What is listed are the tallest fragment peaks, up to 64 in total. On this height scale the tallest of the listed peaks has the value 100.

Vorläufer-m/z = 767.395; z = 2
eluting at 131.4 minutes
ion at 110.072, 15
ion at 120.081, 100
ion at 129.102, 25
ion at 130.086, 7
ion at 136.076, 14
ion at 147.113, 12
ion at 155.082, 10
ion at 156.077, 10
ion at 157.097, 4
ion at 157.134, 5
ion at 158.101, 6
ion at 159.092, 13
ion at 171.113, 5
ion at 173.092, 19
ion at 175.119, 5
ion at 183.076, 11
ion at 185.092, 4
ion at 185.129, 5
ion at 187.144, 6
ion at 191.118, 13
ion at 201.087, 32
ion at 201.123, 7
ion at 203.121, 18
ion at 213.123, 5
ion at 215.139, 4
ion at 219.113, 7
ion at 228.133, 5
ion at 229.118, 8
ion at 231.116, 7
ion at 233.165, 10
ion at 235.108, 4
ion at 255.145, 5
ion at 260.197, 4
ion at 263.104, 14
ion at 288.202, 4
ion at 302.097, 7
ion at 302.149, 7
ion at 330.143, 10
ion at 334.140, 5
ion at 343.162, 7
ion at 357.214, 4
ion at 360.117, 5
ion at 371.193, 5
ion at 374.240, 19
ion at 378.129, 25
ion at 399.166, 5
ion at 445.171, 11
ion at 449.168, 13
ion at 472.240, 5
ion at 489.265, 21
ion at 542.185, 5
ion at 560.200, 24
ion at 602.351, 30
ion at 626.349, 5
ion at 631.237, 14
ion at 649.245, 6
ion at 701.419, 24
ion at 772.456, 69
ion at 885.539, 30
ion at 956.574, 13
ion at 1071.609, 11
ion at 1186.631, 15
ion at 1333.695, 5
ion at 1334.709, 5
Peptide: EAFDDAIAVLDNLK (high)
Calculated monoisotopic mass: 1532.7722 Da; Matched intensity: 80%; Bonds covered: 12 of 13; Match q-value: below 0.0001; Protein's organism: Nematostella vectensis
Matched peaks:
ion at 110.072, 15 ?
ion at 120.081, 100 Imm-F
ion at 129.102, 25 y1-18
ion at 130.086, 7 y1-17
ion at 136.076, 14 ?
ion at 147.113, 12 y1
ion at 155.082, 10 ?
ion at 156.077, 10 ?
ion at 157.097, 4 ?
ion at 157.134, 5 int(AI-28)
ion at 158.101, 6 ?
ion at 159.092, 13 ?
ion at 171.113, 5 int(AV)
ion at 173.092, 19 a2
ion at 175.119, 5 ?
ion at 183.076, 11 b2-18
ion at 185.092, 4 ?
ion at 185.129, 5 int(AI)
ion at 187.144, 6 ?
ion at 191.118, 13 int(AF-28)
ion at 201.087, 32 b2
ion at 201.123, 7 int(LD-28)
ion at 203.121, 18 ?
ion at 213.123, 5 ?
ion at 215.139, 4 ?
ion at 219.113, 7 int(AF)
ion at 228.133, 5 int(NL)
ion at 229.118, 8 int(LD)
ion at 231.116, 7 ?
ion at 233.165, 10 ?
ion at 235.108, 4 int(FD-28)
ion at 255.145, 5 ?
ion at 260.197, 4 y2
ion at 263.104, 14 int(FD)
ion at 288.202, 4 ?
ion at 302.097, 7 int(DDA)
ion at 302.149, 7 ?
ion at 330.143, 10 b3-18
ion at 334.140, 5 int(AFD)
ion at 343.162, 7 int(LDN)
ion at 357.214, 4 y3-17
ion at 360.117, 5 ?
ion at 371.193, 5 int(DAIA)
ion at 374.240, 19 y3
ion at 378.129, 25 int(FDD)
ion at 399.166, 5 ?
ion at 445.171, 11 b4-18
ion at 449.168, 13 int(AFDD)
ion at 472.240, 5 y4-17
ion at 489.265, 21 y4
ion at 542.185, 5 ?
ion at 560.200, 24 b5-18
ion at 602.351, 30 y5
ion at 626.349, 5 ?
ion at 631.237, 14 b6-18
ion at 649.245, 6 b6
ion at 701.419, 24 y6
ion at 772.456, 69 y7
ion at 885.539, 30 y8
ion at 956.574, 13 y9
ion at 1071.609, 11 y10
ion at 1186.631, 15 y11
ion at 1333.695, 5 y12
ion at 1334.709, 5 y12 13C

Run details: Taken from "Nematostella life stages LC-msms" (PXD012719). Sample: Nematostella vectensis. Protease: trypsin. Run on Q Exactive, fragmented with HCD.